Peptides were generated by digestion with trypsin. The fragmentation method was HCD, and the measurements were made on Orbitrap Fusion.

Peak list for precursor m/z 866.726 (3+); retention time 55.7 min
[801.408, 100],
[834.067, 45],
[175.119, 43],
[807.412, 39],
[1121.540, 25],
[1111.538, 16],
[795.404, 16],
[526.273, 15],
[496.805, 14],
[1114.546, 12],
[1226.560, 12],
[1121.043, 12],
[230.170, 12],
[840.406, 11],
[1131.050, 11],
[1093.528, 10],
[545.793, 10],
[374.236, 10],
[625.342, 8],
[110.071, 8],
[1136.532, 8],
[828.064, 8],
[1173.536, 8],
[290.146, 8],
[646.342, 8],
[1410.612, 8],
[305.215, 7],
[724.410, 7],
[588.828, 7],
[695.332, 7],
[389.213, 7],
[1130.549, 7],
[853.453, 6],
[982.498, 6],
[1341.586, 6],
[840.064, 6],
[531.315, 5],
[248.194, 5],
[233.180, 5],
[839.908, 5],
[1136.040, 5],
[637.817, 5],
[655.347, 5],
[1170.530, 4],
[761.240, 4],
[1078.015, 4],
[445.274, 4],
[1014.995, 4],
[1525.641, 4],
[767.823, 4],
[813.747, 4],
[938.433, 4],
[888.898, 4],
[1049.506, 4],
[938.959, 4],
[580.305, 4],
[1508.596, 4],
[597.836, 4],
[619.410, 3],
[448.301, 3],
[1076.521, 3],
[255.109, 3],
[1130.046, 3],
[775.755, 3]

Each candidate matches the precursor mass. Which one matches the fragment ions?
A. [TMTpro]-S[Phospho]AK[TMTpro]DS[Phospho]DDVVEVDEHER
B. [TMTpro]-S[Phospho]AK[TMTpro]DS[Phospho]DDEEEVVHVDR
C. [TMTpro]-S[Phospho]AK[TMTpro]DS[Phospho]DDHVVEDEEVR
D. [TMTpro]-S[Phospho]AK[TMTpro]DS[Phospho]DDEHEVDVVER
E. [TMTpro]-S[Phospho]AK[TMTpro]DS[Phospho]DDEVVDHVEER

Answer: B, [TMTpro]-S[Phospho]AK[TMTpro]DS[Phospho]DDEEEVVHVDR. Count the b and y ions that match: 6 for A, 13 for B, 6 for C, 7 for D and 7 for E.

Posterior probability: 0.99
Peak annotations:
175.119: y1
290.146: y2
389.213: y3
526.273: y4
625.342: y5
724.410: y6
853.453: y7
982.498: y8
1111.538: y9
1226.560: y10
1341.586: y11
1508.596: y12
545.793: b4++
1093.528: y9-H2O
1410.612: y12-H3PO4
1525.641: y13-H3PO4
1014.995: y15-H3PO4++
445.274: b2-H3PO4
496.805: b4-H3PO4++
580.305: b5-H3PO4++
637.817: b6-H3PO4++
695.332: b7-H3PO4++
888.898: b10-H3PO4++
938.433: b11-H3PO4++
834.067: parent-H3PO4+++
110.071: immonium H
305.215: cleaved tag